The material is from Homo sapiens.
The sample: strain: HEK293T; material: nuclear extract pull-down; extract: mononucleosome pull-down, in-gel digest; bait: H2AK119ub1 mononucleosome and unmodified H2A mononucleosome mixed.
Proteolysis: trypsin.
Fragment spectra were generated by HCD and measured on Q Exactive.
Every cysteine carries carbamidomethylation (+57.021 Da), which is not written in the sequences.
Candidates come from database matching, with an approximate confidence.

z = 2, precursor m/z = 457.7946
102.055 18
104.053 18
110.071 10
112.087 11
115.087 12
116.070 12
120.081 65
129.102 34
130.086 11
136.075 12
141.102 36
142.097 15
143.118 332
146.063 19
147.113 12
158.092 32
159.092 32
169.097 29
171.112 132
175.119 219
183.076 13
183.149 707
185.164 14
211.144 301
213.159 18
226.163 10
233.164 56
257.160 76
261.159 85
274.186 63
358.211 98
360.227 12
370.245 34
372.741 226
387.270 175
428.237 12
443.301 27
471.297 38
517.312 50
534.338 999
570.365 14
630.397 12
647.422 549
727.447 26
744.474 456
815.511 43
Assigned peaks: 175.119 (y1 +R) | 274.186 (y2 +V) | 387.270 (y3 +L) | 534.338 (y4 +F) | 647.422 (y5 +L) | 744.474 (y6 +P) | 372.741 (y6++) | 815.511 (y7 +A) | 171.112 (b2 +VA) | 158.092 (y1-NH3) | 257.160 (y2-NH3) | 370.245 (y3-NH3) | 517.312 (y4-NH3) | 630.397 (y5-NH3) | 727.447 (y6-NH3) | 143.118 (a2) | 141.102 (internal-AP-CO) | 169.097 (internal-AP) | 183.149 (internal-PL-CO) | 185.164 (internal-LV-CO) | 211.144 (internal-PL) | 213.159 (internal-LV) | 233.164 (internal-LF-CO) | 261.159 (internal-LF) | 358.211 (internal-PLF) | 360.227 (internal-FLV) | 471.297 (internal-PLFL) | 570.365 (internal-PLFLV) | 112.087 (Imm-R-NH3) | 120.081 (Imm-F)
Possible peptides:
  VAPLFLVR 0.99
Modifications: none | Monoisotopic mass: 913.5749 Da | Explained intensity: 95% | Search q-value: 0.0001 | Source protein: ATPase family AAA domain-containing protein 5 (ATAD5, Q96QE3) | Position in protein: 794-801 | Species: Homo sapiens | Order not shown by the fragments: none